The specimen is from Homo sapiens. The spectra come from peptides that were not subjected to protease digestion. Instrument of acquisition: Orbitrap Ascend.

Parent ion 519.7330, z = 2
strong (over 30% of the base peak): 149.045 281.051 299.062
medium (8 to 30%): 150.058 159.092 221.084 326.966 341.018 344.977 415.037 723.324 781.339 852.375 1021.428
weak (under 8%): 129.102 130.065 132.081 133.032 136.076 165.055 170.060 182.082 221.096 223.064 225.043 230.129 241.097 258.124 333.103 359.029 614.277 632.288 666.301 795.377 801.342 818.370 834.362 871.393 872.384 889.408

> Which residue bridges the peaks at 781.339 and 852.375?
Observed 71.036, residue mass 71.037, matched to alanine (A).

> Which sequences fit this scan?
{"WASKDTEAM": "99%"}

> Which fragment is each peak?
y1 (150.058) | imm W (159.092) | y2 (221.096) | a2 (230.129) | b2 (258.124) | y7 (781.339) | b7-NH3 (801.342) | b7 (818.370) | y8-H2O (834.362) | y8 (852.375) | b8-H2O (871.393) | b8-NH3 (872.384) | b8 (889.408)